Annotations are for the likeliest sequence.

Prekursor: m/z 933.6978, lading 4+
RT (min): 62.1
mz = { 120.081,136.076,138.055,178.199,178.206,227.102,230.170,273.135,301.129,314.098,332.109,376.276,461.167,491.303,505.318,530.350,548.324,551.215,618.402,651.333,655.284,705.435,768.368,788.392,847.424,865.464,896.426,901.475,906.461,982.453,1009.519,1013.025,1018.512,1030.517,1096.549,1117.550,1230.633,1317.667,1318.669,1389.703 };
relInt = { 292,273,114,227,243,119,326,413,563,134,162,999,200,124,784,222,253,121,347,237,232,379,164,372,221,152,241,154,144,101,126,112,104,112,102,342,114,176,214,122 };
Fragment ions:
120.081: imm(F)
136.076: imm(Y)
227.102: int PE
230.170: intact tag
273.135: a2
301.129: b2
376.276: y1
505.318: y2
618.402: y3
655.284: b6
705.435: y4
768.368: b7
865.464: y5
896.426: b8
1009.519: y7
1096.549: y8
Sequence: HYPEAGIQYSSTTTGDGRPLDIEFSGSC(cam)SLEK(tmt)
Confidence in the match: 90%
Modifications: carbamidomethylation on C28 and a TMT 6/10/11-plex tag on K32; Mass error: -0.1 ppm; Share of listed intensity explained: 56%; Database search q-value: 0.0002; From protein: NADH dehydrogenase [ubiquinone] 1 alpha subcomplex subunit 10, mitochondrial (Ndufa10, Q99LC3); Protein positions: 85-116; Protein's organism: Mus musculus; Order not shown by the fragments: H1-Y2, P3-G6, Y9-F24, G26-S27

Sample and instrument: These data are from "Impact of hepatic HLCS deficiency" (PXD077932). The analysed material came from Mus musculus. Sample conditions: run type: fraction series; material: liver; genotype: Hlcs floxed; time: 24 h fasted; tmt mix: eGFP-injected control and iCre-injected Hlcs liver knockout; fraction: 19. Proteins were proteolysed with trypsin. The spectra come from Orbitrap Fusion Lumos, and fragmentation was by HCD.